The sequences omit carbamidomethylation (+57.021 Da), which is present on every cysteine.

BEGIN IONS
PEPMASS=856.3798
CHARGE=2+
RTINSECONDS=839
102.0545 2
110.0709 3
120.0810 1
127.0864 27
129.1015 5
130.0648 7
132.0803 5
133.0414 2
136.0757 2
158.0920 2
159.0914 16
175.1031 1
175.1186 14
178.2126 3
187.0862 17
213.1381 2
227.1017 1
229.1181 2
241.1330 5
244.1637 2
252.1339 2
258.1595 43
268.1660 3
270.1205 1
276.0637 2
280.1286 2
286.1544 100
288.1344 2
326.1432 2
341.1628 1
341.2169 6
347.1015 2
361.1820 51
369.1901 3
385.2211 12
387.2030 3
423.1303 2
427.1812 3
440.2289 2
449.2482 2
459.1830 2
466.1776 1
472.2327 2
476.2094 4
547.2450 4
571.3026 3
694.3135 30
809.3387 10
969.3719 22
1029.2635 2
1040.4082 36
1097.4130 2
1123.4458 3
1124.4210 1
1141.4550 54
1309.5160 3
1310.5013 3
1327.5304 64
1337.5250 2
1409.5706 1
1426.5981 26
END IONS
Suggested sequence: VWVWTACDFADGER
Posterior probability: 0.99
Modifications: only the fixed ones
Molecular formula: C77H106N20O23S
Theoretical neutral mass: 1710.7460 Da
Explained intensity: 83%
Precursor neutral mass: 1710.745 Da
Residues whose order the peaks leave open: V1-W2, G12-E13
Labelled peaks:
102.0545 → immonium E
120.0810 → immonium F
133.0414 → immonium C(cam)
158.0920 → y(1)-NH3
159.0914 → immonium W
175.1186 → y(1)
258.1595 → a(2)
270.1205 → WT-H2O internal
276.0637 → CD internal
286.1544 → b(2)
288.1344 → WT internal
347.1015 → ACD internal
361.1820 → y(3)
369.1901 → VWT-H2O internal
385.2211 → b(3)
387.2030 → VWT internal
423.1303 → CDF internal
459.1830 → y(4)-NH3
472.2327 → WVW internal
476.2094 → y(4)
547.2450 → y(5)
571.3026 → b(4)
694.3135 → y(6)
809.3387 → y(7)
969.3719 → y(8)
1040.4082 → y(9)
1123.4458 → y(10)-H2O
1124.4210 → y(10)-NH3
1141.4550 → y(10)
1309.5160 → y(11)-H2O
1310.5013 → y(11)-NH3
1327.5304 → y(11)
1409.5706 → y(12)-NH3
1426.5981 → y(12)

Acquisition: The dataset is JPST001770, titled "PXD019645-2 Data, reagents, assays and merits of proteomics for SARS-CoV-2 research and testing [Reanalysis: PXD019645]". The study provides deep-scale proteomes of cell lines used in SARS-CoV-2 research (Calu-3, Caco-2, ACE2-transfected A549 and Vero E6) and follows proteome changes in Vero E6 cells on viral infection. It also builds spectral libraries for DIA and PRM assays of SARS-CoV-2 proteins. Peptides were produced with trypsin as the protease. Instrument of acquisition: Orbitrap Fusion Lumos.